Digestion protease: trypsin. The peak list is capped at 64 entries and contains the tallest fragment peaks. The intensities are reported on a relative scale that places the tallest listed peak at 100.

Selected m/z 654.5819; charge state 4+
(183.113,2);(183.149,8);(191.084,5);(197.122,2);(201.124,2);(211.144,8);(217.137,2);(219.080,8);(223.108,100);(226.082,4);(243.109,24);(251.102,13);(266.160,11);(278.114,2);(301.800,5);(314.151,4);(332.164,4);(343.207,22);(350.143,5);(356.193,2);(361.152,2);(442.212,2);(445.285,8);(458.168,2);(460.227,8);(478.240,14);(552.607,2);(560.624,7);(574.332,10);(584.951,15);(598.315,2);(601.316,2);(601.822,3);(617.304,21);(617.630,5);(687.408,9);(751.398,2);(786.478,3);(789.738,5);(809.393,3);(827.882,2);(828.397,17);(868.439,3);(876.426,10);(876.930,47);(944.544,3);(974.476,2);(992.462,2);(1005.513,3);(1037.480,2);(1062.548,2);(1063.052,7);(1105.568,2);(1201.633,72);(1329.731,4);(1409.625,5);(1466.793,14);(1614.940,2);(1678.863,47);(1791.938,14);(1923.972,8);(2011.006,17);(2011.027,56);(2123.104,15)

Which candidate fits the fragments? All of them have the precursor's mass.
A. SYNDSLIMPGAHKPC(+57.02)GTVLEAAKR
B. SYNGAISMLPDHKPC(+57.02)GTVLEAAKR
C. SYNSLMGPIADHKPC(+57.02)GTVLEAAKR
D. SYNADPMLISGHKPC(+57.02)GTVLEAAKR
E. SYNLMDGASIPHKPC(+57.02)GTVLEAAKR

Pick B, SYNGAISMLPDHKPC(+57.02)GTVLEAAKR. A count of matched b and y ions gives 10 for A, 14 for B, 10 for C, 10 for D and 10 for E.

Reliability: almost certain
Fragment ions:
ion	m/z
int. IS-H2O	183.113
int. LP-CO	183.149
int. SM-CO	191.084
int. IS	201.124
int. LP	211.144
int. SM	219.080
a2	223.108
int. NGA	243.109
b2	251.102
int. HK	266.160
int. YN	278.114
int. ISM-H2O	314.151
int. ISM	332.164
int. PDH	350.143
int. NGAI	356.193
y4	445.285
int. PDHK	478.240
y5	574.332
y11++	601.316
y6	687.408
y7	786.478
b15-NH3++	827.882
y9	944.544
y18++	1005.513
y11	1201.633
y12	1329.731
y13	1466.793
y15	1678.863
y16	1791.938
y19	2123.104